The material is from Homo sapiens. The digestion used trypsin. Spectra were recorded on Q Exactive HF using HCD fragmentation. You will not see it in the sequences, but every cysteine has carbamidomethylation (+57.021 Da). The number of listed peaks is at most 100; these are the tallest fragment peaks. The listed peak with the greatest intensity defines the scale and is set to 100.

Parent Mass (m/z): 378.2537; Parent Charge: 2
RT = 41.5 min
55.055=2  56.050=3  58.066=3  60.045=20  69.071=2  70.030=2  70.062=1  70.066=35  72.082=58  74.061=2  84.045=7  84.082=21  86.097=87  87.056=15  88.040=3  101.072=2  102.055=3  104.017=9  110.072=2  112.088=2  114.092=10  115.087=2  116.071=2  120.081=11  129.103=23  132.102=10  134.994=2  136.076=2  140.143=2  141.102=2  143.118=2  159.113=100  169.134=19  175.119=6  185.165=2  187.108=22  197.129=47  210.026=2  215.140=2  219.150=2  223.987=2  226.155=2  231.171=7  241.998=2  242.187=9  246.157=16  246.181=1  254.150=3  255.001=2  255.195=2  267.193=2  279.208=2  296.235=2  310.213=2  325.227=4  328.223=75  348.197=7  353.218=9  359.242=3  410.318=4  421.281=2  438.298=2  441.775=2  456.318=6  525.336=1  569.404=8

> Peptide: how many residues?
Its length is 7 residues.

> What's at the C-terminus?
Leucine or isoleucine (L/I)

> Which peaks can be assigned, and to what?
132.102: y1
231.171: y2
328.223: y3
456.318: y4
569.404: y5
187.108: b2
525.336: b5
114.092: y1-H2O
310.213: y3-H2O
60.045: a1
159.113: a2
169.134: internal-PV-CO
197.129: internal-PV
226.155: internal-KP
242.187: internal-LK
325.227: internal-KPV
70.066: imm P
72.082: imm V
84.082: imm K-NH3
86.097: imm L/I

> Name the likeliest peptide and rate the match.
1. SVLKPVL [high]

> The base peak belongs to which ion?
m/z 159.113: a2, the first 2 residues (SV), charge 1+, minus CO.

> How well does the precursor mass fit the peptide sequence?
The calculated value is m/z 378.2549, and the resulting error is -3.2 ppm.